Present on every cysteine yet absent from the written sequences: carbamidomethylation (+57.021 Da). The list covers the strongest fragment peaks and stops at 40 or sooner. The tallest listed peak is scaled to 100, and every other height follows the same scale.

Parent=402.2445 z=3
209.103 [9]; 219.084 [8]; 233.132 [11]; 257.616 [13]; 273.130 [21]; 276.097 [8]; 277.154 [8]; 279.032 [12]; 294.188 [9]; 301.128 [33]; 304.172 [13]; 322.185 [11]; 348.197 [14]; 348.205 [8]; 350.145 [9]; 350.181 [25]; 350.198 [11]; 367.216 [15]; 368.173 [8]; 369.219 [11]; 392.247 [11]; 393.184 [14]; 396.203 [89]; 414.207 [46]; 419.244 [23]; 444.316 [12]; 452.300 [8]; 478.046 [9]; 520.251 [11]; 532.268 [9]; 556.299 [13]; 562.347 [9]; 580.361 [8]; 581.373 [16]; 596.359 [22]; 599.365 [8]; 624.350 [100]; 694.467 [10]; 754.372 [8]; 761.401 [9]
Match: HYLPLHAILK [98%]
Monoisotopic mass: 1203.7128 Da
Intensity explained: 53%
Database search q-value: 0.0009
Measured neutral mass: 1203.712 Da
Order not shown by the fragments: H1-Y2, A7-K10
Fragment ions:
209.103 [9] internal HA; 219.084 [8] unassigned; 233.132 [11] unassigned; 257.616 [13] unassigned; 273.130 [21] a_2+; 276.097 [8] unassigned; 277.154 [8] internal YL; 279.032 [12] unassigned; 294.188 [9] unassigned; 301.128 [33] b_2+; 304.172 [13] unassigned; 322.185 [11] internal LHA; 348.197 [14] unassigned; 348.205 [8] unassigned; 350.145 [9] unassigned; 350.181 [25] unassigned; 350.198 [11] unassigned; 367.216 [15] unassigned; 368.173 [8] unassigned; 369.219 [11] unassigned; 392.247 [11] unassigned; 393.184 [14] unassigned; 396.203 [89] b_3-H2O+; 414.207 [46] b_3+; 419.244 [23] unassigned; 444.316 [12] y_4+; 452.300 [8] unassigned; 478.046 [9] unassigned; 520.251 [11] unassigned; 532.268 [9] unassigned; 556.299 [13] unassigned; 562.347 [9] unassigned; 580.361 [8] unassigned; 581.373 [16] y_5+; 596.359 [22] unassigned; 599.365 [8] unassigned; 624.350 [100] b_5+; 694.467 [10] y_6+; 754.372 [8] unassigned; 761.401 [9] b_6+

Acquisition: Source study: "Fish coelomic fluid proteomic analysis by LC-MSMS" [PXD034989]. Whole fluids stacked on NuPAGE gel and in-gel trypsin digested; HPLC fractions digested in solution. nanoLC on Aurora C18 column with 120 min (fluids) or 40 min (fractions) gradient, timsTOF Pro PASEF DDA. Peptides were produced with trypsin as the protease. MS/MS acquired on timsTOF Pro.